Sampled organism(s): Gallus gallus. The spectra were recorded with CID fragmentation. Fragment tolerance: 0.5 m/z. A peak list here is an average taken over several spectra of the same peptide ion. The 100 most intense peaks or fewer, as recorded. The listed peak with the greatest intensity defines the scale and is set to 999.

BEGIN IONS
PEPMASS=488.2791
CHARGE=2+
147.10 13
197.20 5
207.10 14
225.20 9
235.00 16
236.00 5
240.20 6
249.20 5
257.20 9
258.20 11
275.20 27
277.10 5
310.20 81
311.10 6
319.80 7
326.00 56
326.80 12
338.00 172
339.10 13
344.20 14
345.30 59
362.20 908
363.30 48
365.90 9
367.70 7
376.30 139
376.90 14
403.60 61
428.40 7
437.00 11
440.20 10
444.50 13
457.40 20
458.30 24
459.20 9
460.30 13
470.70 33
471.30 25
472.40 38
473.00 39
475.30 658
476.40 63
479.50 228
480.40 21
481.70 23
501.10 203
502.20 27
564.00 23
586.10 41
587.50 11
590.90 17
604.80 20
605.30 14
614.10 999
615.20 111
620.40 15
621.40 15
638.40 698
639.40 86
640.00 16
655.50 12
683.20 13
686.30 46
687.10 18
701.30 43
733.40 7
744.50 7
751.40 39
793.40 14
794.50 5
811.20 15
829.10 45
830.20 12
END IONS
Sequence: Q(pyro)LIYLSQK
Posterior probability: 99%
Molecular formula: C46H74N10O13
Source protein: Albumin (ALB, P19121)
Residues: 243-250
Protein's organism: Gallus gallus
Stretches of unproven order: Q1-L2, Q7-K8
Ions assigned: y_2 (275.20) | y_3 (362.20) | y_4 (475.30) | y_5 (638.40) | y_6 (751.40) | y_6(2+) (376.30) | b_3 (338.00) | b_4 (501.10) | b_5 (614.10) | b_6 (701.30) | y_4-NH3 (458.30) | a_3 (310.20) | precursor-H2O(2+) (479.50) | y_3 isotope (363.30) | y_4-NH3 isotope (459.20) | y_4 isotope (476.40) | b_4 isotope (502.20) | b_5 isotope (615.20) | y_5 isotope (639.40)